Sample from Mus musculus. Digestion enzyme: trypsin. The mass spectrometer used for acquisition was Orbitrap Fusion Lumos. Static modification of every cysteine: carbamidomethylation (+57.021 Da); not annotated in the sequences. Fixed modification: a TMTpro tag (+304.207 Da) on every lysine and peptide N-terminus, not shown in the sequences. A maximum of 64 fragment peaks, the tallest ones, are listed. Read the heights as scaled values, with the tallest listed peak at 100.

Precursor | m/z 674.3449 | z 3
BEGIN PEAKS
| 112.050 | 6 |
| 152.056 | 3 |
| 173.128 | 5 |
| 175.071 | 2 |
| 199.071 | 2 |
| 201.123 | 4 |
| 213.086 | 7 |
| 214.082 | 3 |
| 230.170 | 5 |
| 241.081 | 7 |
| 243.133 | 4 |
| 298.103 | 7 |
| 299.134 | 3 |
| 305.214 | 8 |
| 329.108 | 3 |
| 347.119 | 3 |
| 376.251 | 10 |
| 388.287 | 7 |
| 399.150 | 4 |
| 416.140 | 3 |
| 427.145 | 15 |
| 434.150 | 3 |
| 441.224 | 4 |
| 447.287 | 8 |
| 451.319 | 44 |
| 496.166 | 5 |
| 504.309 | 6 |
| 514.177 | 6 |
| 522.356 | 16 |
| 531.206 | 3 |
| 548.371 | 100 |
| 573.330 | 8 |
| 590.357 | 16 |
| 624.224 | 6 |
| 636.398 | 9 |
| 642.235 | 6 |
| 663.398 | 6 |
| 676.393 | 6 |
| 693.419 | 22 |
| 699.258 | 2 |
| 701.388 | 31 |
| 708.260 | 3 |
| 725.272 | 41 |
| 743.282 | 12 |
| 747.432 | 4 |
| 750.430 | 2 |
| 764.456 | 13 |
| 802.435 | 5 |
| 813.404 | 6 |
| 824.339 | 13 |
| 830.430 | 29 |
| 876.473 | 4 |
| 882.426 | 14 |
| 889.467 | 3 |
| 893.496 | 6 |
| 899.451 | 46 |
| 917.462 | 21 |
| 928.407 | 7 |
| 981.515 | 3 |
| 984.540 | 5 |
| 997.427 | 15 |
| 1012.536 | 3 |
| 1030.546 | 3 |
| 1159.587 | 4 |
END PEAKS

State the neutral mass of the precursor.
2020.013 Da = 3 × (m/z − 1.00728).

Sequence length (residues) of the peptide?
The peptide is 14 residues long.

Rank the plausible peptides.
AAGS(+79.97)QESLEAGNAK (very high, 99%)

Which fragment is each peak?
[(305.214, "intact tag"), (376.251, "b1"), (447.287, "b2"), (451.319, "y1"), (504.309, "b3"), (522.356, "y2"), (573.330, "b4-H3PO4"), (636.398, "y3"), (676.393, "y4-NH3"), (693.419, "y4"), (701.388, "b5-H3PO4"), (747.432, "y5-NH3"), (764.456, "y5"), (830.430, "b6-H3PO4"), (876.473, "y6-NH3"), (893.496, "y6"), (917.462, "b7-H3PO4"), (928.407, "b6"), (997.427, "b7-H2O"), (1030.546, "b8-H3PO4"), (1159.587, "b9-H3PO4")]